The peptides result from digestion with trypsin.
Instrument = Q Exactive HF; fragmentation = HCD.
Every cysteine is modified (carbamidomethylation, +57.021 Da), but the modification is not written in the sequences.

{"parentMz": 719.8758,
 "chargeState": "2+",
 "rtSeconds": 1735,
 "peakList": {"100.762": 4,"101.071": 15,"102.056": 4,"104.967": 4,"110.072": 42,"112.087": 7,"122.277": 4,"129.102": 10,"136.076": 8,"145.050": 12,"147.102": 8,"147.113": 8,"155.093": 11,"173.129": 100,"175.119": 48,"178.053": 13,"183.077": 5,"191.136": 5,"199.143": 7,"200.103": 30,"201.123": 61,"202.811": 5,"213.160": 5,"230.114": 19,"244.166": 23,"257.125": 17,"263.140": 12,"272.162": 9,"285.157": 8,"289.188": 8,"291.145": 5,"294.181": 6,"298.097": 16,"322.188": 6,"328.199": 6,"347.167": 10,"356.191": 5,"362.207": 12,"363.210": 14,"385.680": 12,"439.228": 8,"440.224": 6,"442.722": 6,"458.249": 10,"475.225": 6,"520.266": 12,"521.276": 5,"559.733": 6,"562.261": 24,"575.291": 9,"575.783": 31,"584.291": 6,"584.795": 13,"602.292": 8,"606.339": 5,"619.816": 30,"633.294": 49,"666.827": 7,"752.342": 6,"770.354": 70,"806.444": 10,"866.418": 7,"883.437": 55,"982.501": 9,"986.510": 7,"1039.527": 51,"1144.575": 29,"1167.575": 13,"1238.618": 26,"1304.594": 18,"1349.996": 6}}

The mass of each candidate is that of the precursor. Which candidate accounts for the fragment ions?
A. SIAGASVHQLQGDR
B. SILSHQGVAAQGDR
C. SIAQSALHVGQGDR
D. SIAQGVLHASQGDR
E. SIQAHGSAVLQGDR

Option D, SIAQGVLHASQGDR.

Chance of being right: 0.99
What each peak is: {"immonium Q": 101.071, "immonium H": 110.072, "immonium R-NH3": 112.087, "a(2)+": 173.129, "y(1)+": 175.119, "int. AQ": 200.103, "b(2)+": 201.123, "int. VL": 213.160, "a(3)+": 244.166, "int. AQG": 257.125, "b(3)+": 272.162, "int. QGV": 285.157, "int. LHA": 322.188, "y(3)+": 347.167, "int. AQGV": 356.191, "y(7)++": 385.680, "b(5)-H2O+": 439.228, "y(4)+": 475.225, "y(10)++": 520.266, "y(5)+": 562.261, "y(11)-H2O++": 575.291, "y(11)-NH3++": 575.783, "y(11)++": 584.291, "y(12)++": 619.816, "y(6)+": 633.294, "y(7)-H2O+": 752.342, "y(7)+": 770.354, "b(8)+": 806.444, "y(8)-NH3+": 866.418, "y(8)+": 883.437, "y(9)+": 982.501, "y(10)+": 1039.527, "y(11)+": 1167.575, "y(12)+": 1238.618}